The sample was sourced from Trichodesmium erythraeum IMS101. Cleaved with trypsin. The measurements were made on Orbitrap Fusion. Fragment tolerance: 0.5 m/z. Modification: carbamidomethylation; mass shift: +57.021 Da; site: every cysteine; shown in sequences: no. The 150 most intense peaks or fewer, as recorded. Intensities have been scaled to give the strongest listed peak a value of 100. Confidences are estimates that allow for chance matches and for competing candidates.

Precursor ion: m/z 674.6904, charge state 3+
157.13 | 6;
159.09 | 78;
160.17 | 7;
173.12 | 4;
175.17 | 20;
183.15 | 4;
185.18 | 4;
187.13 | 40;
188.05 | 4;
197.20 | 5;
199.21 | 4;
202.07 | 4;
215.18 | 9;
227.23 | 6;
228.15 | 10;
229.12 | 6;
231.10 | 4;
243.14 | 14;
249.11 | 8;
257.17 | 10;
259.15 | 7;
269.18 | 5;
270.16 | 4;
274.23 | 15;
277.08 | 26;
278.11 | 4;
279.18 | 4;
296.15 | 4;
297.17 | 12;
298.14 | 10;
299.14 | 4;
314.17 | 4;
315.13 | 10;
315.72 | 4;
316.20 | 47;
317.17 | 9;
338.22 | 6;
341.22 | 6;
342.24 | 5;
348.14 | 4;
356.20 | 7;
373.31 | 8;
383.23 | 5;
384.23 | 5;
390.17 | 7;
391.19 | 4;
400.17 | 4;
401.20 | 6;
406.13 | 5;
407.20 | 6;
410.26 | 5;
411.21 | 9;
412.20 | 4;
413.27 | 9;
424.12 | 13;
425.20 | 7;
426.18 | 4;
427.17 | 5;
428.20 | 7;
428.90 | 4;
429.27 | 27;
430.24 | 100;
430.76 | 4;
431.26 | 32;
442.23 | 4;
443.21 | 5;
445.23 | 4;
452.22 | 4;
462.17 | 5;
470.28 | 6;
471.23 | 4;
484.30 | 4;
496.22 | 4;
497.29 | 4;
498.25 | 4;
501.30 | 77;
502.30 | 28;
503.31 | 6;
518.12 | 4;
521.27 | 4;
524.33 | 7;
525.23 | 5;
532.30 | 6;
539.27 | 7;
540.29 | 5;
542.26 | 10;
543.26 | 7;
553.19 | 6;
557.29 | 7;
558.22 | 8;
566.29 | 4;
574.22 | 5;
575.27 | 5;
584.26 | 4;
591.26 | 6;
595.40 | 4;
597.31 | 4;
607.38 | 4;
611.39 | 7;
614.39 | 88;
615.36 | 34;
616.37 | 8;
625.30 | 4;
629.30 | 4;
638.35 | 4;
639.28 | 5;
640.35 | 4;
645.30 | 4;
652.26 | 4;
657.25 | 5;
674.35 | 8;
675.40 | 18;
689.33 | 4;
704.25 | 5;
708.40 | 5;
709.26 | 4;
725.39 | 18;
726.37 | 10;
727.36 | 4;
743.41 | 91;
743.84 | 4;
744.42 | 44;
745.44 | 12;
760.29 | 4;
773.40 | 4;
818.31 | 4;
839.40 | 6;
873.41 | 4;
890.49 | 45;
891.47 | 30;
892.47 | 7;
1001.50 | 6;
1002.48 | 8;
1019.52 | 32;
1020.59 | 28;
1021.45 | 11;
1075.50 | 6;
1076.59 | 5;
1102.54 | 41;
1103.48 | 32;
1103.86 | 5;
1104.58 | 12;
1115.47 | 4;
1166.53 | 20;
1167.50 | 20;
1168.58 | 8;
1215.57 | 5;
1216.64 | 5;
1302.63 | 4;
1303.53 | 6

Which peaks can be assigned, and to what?
175.17: y1 +R, 274.23: y2 +V, 373.31: y3 +V, 430.24: y4 +G, 501.30: y5 +A, 614.39: y6 +L, 890.49: y8 +FE, 1019.52: y9 +E, 1166.53: y10 +M[Oxidation], 187.13: b2 +SV, 316.20: b3 +E, 429.27: b4 +L, 215.18: b4^2+, 542.26: b5 +L, 157.13: y1-H2O, 257.17: y2-NH3, 413.27: y4-NH3, 411.21: b4-H2O, 524.33: b5-H2O, 638.35: b6-H2O, 839.40: b8-NH3, 159.09: a2, 558.22: b10-H2O^2+ or b10-NH3^2+, 725.39: b7-H2O or y7-H2O, 743.41: y7 or b7, 615.36: y6 isotope, 891.47: y8 isotope

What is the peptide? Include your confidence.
{"SVELLNSIM[Oxidation]EFELAGVVR": 0.99}

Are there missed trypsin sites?
Count: 0.

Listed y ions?
y1, y2, y3, y4, y5, y6, y8, y9 and y10.